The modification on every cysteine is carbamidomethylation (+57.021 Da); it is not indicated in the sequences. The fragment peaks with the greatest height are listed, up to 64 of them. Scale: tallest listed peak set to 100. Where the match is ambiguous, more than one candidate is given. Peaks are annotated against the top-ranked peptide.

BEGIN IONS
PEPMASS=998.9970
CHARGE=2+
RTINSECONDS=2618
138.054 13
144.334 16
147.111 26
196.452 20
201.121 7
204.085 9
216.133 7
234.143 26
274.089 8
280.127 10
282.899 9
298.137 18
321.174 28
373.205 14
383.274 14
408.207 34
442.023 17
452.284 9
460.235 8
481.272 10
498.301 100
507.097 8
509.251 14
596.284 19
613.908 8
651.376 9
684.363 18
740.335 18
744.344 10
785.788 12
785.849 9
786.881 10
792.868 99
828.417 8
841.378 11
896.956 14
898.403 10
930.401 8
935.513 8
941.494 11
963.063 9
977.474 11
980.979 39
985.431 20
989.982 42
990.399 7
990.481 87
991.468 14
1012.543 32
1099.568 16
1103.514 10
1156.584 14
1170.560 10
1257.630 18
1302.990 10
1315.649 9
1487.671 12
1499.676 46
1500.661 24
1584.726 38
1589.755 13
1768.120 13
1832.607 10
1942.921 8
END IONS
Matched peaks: y1+ at 147.111; int SL at 201.121; y2-H2O+ at 216.133; y2+ at 234.143; y3+ at 321.174; b3+ at 383.274; y4+ at 408.207; b4-NH3+ at 481.272; b4+ at 498.301; y5+ at 509.251; y6+ at 596.284; b6+ at 684.363; y8+ at 740.335; b17-NH3++ at 786.881; b8+ at 828.417; y9+ at 841.378; y10+ at 898.403; b9+ at 941.494; y11+ at 985.431; precursor-H2O++ at 989.982; precursor-NH3++ at 990.481; b10+ at 1012.543; b11+ at 1099.568; b12+ at 1156.584; b13+ at 1257.630; y17+ at 1499.676; b17+ at 1589.755
Candidate: RLLDGEGSLASGTGSSTSSSK
Certainty: 99%
Chemical formula: C79H137N25O35
Calculated mass: 1995.9709 Da
Bond coverage: 15 of 20
Protein match: Keratin 15 (krt94, A0A671TYG0)
Organism: Sparus aurata
Neutral mass: 1995.979 Da

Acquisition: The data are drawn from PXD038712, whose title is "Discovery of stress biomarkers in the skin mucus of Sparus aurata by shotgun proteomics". The biological source of the sample is Sparus aurata. Experimental condition: material: skin mucus; treatment: hypoxia. Enzymatic digestion was performed using trypsin. Recorded on Q Exactive.